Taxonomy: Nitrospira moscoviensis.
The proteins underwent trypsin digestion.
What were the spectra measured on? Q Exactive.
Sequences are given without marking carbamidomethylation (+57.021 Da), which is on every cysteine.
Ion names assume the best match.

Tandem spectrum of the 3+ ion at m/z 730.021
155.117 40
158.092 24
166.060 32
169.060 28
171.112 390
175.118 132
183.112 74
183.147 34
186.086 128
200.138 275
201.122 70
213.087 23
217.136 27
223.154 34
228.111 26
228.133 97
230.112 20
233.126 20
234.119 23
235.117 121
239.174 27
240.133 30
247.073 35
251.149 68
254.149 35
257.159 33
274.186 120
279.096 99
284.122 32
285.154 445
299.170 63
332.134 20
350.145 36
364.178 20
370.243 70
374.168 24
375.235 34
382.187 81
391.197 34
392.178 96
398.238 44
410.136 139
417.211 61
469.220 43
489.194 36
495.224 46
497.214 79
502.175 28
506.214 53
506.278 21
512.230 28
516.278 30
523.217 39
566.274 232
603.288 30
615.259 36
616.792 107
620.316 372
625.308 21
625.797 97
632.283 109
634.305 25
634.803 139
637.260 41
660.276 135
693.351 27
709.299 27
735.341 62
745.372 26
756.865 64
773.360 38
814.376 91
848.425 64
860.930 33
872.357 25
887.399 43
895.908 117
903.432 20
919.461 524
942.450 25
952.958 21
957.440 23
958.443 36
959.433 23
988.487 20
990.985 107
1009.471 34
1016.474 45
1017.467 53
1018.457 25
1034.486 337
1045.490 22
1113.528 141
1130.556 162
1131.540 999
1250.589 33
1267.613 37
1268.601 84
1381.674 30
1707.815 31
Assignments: y1+ +R 175.118 | y2+ +V 274.186 | y3+ +T 375.235 | y4+ +M 506.278 | y5+ +N 620.316 | y6+ +D 735.341 | y7+ +L 848.425 | y8+ +A 919.461 | y9+ +N(+0.98) 1034.486 | y10+ +P 1131.540 | y10++ 566.274 | y11+ +H 1268.601 | y11++ 634.803 | y12+ +I 1381.674 | y13++ +M 756.865 | y14++ +D 814.376 | y15++ +Y 895.908 | y17++ +NL 1009.471 | b2+ +VA 171.112 | b3+ +N 285.154 | b4+ +L 398.238 | y1-NH3+ 158.092 | y5-NH3+ 603.288 | y9-H2O+ 1016.474 | y9-NH3+ 1017.467 | y10-H2O+ 1113.528 | y11-H2O+ 1250.589 | y11-H2O++ 625.797 | y15-NH3++ 887.399 | a3+ 257.159 | a4+ 370.243 | int TV-H2O 183.112 | int AN 186.086 | int NL-CO 200.138 | int TV 201.122 | int PN(+0.98) 213.087 | int IH-CO 223.154 | int NL 228.133 | int HP 235.117 | int DM 247.073 | int IH 251.149 | int YD 279.096 | int PN(+0.98)A 284.122 | int ANL 299.170 | int HPN(+0.98) 350.145 | int MIH 382.187 | int NLY 391.197 | int LYD 392.178 | int YDM 410.136 | int DMIH 497.214 | int PN(+0.98)ALD 512.230 | int LYDM 523.217
Top hit: VANLYDMIHPN(+0.98)ALDNMTVR (0.99)
Chemical formula: C94H150N26O30S2; Theoretical neutral mass: 2187.0453 Da; Intensity explained: 77%; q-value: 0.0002; Source protein: Peroxiredoxin (bcp3, A0A0K2GCR5); Organism: Nitrospira moscoviensis; Order not fixed by the main ion series: V1-A2